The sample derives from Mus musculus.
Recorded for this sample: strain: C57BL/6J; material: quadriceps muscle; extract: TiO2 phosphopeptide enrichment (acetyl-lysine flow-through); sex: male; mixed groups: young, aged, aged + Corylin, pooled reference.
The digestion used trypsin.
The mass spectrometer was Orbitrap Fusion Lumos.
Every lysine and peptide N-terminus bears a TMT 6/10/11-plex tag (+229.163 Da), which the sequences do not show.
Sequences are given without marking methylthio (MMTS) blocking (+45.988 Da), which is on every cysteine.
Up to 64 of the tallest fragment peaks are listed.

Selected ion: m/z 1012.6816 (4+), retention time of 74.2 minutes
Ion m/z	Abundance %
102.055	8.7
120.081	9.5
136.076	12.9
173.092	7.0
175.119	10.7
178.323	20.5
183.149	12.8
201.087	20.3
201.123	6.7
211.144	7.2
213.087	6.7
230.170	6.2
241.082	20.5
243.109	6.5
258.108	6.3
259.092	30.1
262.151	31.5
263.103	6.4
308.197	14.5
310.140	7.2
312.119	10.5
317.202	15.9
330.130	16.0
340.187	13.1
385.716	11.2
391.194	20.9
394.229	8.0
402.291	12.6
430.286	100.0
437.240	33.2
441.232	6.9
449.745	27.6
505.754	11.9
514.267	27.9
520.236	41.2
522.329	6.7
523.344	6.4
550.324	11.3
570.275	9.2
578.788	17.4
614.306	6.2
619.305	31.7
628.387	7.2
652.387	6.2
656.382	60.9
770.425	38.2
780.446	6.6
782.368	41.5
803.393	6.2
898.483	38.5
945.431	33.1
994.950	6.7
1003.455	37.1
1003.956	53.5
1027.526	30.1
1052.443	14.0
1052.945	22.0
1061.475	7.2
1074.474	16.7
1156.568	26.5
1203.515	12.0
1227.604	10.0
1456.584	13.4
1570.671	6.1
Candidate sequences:
1. SLPENQEEAEEVFDPPIELS[Phospho]S[Phospho]DEEYYVEESR 99%
Modified residues: phosphorylation on S20 and phosphorylation on S21 | Molecular formula: C166[13C]4H254N37[15N]O72P2 | Theoretical neutral mass: 4046.6962 Da | Precursor error: +0.3 ppm | Intensity explained: 74% | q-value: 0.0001 | Protein match: Caveolae-associated protein 4 (Cavin4, A2AMM0) | Organism: Mus musculus
Labelled peaks: 102.055 [imm(E)], 120.081 [imm(F)], 136.076 [imm(Y)], 173.092 [internal-EA-CO], 175.119 [y1], 183.149 [internal-LP-CO], 201.087 [internal-EA], 211.144 [internal-LP], 213.087 [internal-DP], 230.170 [tag ion], 241.082 [internal-EE-H2O], 243.109 [internal-NQ], 258.108 [internal-QE], 259.092 [internal-EE], 262.151 [y2], 263.103 [internal-FD], 308.197 [internal-PPI], 310.140 [internal-DPP], 312.119 [internal-EEA-H2O], 317.202 [b1], 330.130 [internal-EEA], 340.187 [internal-LPE], 391.194 [y3], 402.291 [a2], 430.286 [b2], 437.240 [internal-PPIE], 520.236 [y4], 550.324 [internal-PPIEL], 619.305 [y5], 628.387 [a4], 656.382 [b4], 770.425 [b5], 782.368 [y6], 898.483 [b6], 945.431 [y7], 1027.526 [b7], 1052.443 [y17-H3PO4^2], 1052.945 [y17-H3PO4^2 isotope], 1074.474 [y8], 1156.568 [b8], 1203.515 [y9], 1227.604 [b9]